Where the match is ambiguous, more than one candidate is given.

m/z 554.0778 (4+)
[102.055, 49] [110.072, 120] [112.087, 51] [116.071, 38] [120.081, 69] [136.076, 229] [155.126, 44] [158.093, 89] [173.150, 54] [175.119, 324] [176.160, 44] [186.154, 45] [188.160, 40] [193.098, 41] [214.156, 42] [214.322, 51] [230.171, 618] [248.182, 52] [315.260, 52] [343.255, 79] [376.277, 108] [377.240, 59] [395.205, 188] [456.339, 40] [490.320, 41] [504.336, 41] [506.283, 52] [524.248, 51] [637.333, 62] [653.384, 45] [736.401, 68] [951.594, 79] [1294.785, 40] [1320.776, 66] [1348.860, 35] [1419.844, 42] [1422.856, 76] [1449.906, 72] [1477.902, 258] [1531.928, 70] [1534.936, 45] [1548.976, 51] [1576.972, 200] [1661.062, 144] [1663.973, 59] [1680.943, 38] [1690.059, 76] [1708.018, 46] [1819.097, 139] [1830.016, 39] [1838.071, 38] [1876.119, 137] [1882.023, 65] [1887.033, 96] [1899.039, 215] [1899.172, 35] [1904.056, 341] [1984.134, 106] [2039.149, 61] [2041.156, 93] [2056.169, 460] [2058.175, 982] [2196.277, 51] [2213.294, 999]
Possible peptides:
1. [TMT6plex]-FEK[TMT6plex]QK[TMT6plex]EVIEGYR (prob. 99%)
PTMs: a TMT 6/10/11-plex tag on the N-terminus, a TMT 6/10/11-plex tag on K3 and a TMT 6/10/11-plex tag on K5 | Formula: C93[13C]12H168N21[15N]3O27 | Calculated mass: 2212.2824 Da | Precursor mass error: -0.2 ppm | Protein match: Transforming acidic coiled-coil-containing protein 3 (TACC3, Q9Y6A5) | Residues the ladder does not order: K3-K5
Peak annotations:
| m/z | ion |
|---|---|
| 102.06 | imm(E) |
| 112.09 | imm(R-NH3) |
| 120.08 | imm(F) |
| 136.08 | imm(Y) |
| 158.09 | y(1)-NH3 |
| 175.12 | y(1) |
| 230.17 | tag ion |
| 377.24 | b(1) |
| 395.21 | y(3) |
| 506.28 | b(2) |
| 524.25 | y(4) |
| 637.33 | y(5) |
| 736.40 | y(6) |
| 1348.86 | b(5) |
| 1449.91 | a(6) |
| 1477.90 | b(6) |
| 1548.98 | a(7) |
| 1576.97 | b(7) |
| 1690.06 | b(8) |
| 1708.02 | y(10) |
| 1819.10 | b(9) |
| 1876.12 | b(10) |
| 2213.29 | p |

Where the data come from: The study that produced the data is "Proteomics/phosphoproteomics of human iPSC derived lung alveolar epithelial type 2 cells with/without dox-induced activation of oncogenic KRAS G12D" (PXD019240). Sample organism: Homo sapiens. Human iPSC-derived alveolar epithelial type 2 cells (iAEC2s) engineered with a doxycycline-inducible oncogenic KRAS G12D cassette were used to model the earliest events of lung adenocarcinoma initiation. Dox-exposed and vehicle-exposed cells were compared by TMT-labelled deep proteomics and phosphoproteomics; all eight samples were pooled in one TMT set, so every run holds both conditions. Conditions of this sample: strain: iPSC line with NKX2-1 GFP and SFTPC tdTomato reporters; material: iPSC-derived alveolar epithelial type 2 cells; genotype: doxycycline-inducible KRAS G12D in AAVS1; extract: whole proteome; tmt mix: doxycycline vs vehicle. Peptides were generated by digestion with trypsin. MS/MS acquired on Q Exactive HF-X. Charge deconvolution was applied to those fragments whose charge was readable.